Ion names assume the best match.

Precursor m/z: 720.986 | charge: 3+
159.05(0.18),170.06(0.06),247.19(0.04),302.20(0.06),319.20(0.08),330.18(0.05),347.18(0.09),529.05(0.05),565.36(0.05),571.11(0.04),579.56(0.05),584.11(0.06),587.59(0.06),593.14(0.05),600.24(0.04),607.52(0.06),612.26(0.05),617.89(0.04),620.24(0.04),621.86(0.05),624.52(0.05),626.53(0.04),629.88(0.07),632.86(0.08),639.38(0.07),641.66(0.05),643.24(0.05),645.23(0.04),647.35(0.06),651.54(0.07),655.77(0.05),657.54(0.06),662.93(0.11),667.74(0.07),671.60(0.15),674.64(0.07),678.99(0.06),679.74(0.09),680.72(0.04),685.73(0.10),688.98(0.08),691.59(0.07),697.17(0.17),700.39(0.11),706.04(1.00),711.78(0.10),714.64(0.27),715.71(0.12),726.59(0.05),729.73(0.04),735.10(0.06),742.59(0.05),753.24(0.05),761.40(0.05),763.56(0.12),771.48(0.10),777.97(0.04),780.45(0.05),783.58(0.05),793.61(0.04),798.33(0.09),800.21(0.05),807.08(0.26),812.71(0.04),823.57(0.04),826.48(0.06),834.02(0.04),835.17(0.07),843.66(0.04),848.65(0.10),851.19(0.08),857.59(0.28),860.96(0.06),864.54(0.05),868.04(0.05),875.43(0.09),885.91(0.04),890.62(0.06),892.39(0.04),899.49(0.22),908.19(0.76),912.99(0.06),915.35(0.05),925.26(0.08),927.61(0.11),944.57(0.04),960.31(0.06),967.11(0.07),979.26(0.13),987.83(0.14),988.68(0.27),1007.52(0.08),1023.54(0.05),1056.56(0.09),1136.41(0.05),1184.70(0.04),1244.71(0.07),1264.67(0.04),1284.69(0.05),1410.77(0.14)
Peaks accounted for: 159.05 -> imm. W | 319.20 -> a2 | 347.18 -> b2 | 529.05 -> y8(2+) | 639.38 -> y5 | 657.54 -> y10(2+) | 697.17 -> y11-H2O(2+) | 706.04 -> y11(2+) | 763.56 -> y12(2+) | 807.08 -> y13(2+) | 848.65 -> y14-H2O(2+) or b7 | 857.59 -> y14(2+) | 908.19 -> y15(2+) | 927.61 -> y7 | 979.26 -> y16-H2O(2+) | 987.83 -> y16(2+) | 1056.56 -> y8 | 1184.70 -> y9 | 1410.77 -> y11
Assignment: WC[+57.0215]TTSDPEQEKC[+57.0215]HNLQK (prob. 99%)
Calculated mass: 2159.9364 Da; Backbone bonds with an ion: 11 of 16; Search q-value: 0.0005; Precursor neutral mass: 2159.936 Da

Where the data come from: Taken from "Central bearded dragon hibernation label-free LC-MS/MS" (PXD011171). Sample: Pogona vitticeps. Digest: trypsin. Source instrument: Orbitrap Fusion Lumos. MS2 resolution: low (0.5 m/z tolerance).